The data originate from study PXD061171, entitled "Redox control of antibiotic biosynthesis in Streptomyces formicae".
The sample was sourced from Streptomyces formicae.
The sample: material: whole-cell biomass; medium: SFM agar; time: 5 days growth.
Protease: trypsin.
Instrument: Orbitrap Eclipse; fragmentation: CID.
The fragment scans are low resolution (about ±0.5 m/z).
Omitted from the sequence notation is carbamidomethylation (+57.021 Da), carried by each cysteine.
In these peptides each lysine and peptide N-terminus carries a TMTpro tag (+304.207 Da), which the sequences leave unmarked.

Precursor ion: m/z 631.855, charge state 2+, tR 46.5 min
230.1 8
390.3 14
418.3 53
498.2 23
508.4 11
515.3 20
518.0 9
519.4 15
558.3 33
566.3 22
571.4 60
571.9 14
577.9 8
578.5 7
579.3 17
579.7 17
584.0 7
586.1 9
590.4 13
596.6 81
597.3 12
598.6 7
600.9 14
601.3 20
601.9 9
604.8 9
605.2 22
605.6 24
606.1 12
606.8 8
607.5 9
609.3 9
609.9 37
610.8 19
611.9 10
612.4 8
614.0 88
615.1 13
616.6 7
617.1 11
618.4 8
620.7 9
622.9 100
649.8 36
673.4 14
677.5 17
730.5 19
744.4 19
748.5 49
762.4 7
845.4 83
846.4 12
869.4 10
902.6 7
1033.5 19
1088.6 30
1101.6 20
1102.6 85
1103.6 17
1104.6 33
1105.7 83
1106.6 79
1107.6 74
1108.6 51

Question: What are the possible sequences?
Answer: LTASAPGGER (prob. 0.99)

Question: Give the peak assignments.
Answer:
* 515.3 = y5
* 673.4 = y7
* 744.4 = y8
* 845.4 = y9
* 418.3 = b1
* 519.4 = b2
* 590.4 = b3
* 677.5 = b4
* 748.5 = b5
* 902.6 = b7
* 1088.6 = b9
* 498.2 = y5-NH3
* 730.5 = b5-H2O
* 390.3 = a1
* 622.9 = precursor-H2O^2
* 846.4 = y9+i

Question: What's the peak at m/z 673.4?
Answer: The ion observed at m/z 673.4 is y7. It represents the last 7 residues (SAPGGER), charge 1+.

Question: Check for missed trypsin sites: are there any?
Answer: None were missed.